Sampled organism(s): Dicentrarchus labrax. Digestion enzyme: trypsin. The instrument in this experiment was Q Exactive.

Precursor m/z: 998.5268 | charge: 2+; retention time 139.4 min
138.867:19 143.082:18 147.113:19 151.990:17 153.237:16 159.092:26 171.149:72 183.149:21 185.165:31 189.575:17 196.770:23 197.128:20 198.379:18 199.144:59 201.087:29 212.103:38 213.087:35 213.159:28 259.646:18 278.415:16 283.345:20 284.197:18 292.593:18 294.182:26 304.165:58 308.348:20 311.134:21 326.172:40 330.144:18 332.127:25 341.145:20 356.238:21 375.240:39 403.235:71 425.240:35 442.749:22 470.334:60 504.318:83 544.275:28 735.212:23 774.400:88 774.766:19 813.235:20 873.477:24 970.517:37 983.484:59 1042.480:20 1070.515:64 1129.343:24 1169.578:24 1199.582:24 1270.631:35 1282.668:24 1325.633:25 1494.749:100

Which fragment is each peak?
y1 = 147.11 | a2 = 171.15 | b2 = 199.14 | y2 = 294.18 | VGF internal = 304.17 | PDL internal = 326.17 | PNE internal = 341.15 | VVGF internal = 403.24 | PDLV internal = 425.24 | y4 = 544.28 | y8 = 983.48 | y9 = 1070.52 | y10 = 1169.58 | y11 = 1282.67 | y13 = 1494.75

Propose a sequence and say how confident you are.
VVVGFPDLVSPNEVYSFK
Confidence: 0.99

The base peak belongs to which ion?
The ion y13 accounts for m/z 1494.749: the last 13 residues (PDLVSPNEVYSFK), charge 1+.

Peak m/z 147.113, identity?
That's y1 at m/z 147.113, in other words the last residue (K), charge 1+.